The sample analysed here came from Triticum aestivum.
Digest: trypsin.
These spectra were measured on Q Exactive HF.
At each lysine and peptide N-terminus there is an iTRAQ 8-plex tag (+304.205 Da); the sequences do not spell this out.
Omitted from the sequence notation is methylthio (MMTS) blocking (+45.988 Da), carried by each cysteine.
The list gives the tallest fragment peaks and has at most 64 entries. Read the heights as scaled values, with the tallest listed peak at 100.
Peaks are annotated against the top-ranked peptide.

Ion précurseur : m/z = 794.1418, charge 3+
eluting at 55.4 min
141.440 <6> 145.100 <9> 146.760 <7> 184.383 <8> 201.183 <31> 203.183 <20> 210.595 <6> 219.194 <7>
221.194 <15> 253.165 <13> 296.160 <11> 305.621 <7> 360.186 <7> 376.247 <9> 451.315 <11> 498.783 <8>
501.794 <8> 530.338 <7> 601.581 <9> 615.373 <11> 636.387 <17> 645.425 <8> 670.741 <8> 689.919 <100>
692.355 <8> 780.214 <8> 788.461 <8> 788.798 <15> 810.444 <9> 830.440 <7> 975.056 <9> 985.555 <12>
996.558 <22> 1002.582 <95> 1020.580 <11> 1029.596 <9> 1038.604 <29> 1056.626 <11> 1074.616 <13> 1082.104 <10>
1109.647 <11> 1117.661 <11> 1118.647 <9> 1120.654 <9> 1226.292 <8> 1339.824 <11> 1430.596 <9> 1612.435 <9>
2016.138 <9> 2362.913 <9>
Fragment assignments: 296.160 -> int(PPT); 376.247 -> b1; 451.315 -> y1; 498.783 -> y6^2; 501.794 -> b6^2; 636.387 -> b8^2; 645.425 -> b3; 689.919 -> y9^2; 788.461 -> precursor-17^3; 788.798 -> precursor-17^3 13C; 985.555 -> b6-17; 996.558 -> y6; 1002.582 -> b6; 1109.647 -> y7
Proposed sequence: ALRLEDLRIPPTYSK - highly likely
Modified residues: only the fixed ones
Monoisotopic mass: 2379.4099 Da
Intensity explained: 47%
Cleavages seen: 6 of 14